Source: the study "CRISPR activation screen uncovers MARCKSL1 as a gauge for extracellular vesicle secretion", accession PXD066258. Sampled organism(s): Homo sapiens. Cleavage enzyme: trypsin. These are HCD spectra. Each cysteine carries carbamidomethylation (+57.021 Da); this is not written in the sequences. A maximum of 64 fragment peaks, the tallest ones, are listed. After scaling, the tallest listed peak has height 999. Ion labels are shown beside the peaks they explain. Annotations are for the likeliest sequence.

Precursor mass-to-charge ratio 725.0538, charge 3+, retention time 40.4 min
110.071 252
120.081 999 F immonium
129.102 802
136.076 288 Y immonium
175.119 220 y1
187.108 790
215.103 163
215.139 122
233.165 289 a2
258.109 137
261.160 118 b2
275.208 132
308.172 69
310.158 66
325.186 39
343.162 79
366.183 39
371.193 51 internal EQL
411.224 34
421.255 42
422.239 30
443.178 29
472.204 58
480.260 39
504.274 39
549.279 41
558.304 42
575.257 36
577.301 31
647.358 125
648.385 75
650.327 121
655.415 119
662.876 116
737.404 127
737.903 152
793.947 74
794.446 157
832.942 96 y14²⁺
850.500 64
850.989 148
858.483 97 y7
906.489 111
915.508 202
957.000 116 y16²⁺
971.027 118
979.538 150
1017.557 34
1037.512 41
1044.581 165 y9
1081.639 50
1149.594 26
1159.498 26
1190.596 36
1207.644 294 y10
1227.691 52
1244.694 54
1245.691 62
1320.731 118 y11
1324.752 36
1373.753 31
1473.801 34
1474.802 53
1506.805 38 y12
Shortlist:
#1 IFTFGTWIYSVNKEQLAR | secure, 99%
Elemental formula: C103H153N25O27 | Calculated monoisotopic mass: 2172.1368 Da | Error: +1.3 ppm | Share of listed intensity explained: 34% | Cleavages seen: 8 of 17 | Protein: E3 ubiquitin-protein ligase XIAP (XIAP, P98170) | Species: Homo sapiens | Precursor neutral mass: 2172.140 Da